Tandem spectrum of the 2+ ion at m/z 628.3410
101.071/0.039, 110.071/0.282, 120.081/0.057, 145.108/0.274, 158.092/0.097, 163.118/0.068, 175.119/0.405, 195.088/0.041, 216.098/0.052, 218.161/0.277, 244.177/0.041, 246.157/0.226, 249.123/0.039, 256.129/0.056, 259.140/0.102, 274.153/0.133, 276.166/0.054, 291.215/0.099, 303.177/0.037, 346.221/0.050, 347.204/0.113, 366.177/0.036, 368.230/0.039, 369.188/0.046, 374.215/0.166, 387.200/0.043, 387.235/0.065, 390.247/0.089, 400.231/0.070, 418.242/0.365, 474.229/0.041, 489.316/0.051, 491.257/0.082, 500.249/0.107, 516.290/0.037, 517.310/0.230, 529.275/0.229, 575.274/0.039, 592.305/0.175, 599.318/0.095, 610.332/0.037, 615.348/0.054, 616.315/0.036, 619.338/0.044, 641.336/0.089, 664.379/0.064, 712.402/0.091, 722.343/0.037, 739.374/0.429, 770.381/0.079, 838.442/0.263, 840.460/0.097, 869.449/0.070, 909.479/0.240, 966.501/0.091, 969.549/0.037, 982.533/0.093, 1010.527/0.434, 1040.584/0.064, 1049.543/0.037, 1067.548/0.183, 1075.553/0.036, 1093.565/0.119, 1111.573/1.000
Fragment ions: {"y1 +R": 175.119, "y2 +T": 276.166, "y4 +SQ": 491.257, "y5 +T": 592.305, "y6 +F": 739.374, "y7 +V": 838.442, "y8 +A": 909.479, "y9 +T": 1010.527, "b1 +(+144.10)-T": 246.157, "b2 +T": 347.204, "b3 +A": 418.242, "b4 +V": 517.310, "b5 +F": 664.379, "y1-NH3": 158.092, "y2-NH3": 259.140, "y3-NH3": 387.200, "y4-NH3": 474.229, "y5-NH3": 575.274, "y6-NH3": 722.343, "b3-H2O": 400.231, "a1": 218.161, "a3": 390.247, "a4": 489.316, "precursor-H2O++": 619.338, "SQ internal": 216.098, "FT internal": 249.123, "imm. Q": 101.071, "imm. F": 120.081, "whole tag": 145.108}
Top candidate: (+144.10)-TTAVFTSQTR
Conf.: 0.99
Modified residues: an iTRAQ 4-plex tag on the N-terminus
Elemental formula: C51[13C]3H90N15[15N]O18
Calculated mass: 1254.6690 Da
Precursor mass error: -1.2 ppm
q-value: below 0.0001
Protein's organism: Mus musculus
Order not shown by the fragments: S7-Q8

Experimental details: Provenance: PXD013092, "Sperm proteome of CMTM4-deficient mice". The sample derives from Mus musculus. Conditions of this sample: material: sperm; itraq mix: Cmtm4 knockout and wild type. Enzyme used for proteolysis: trypsin. Instrument | Q Exactive.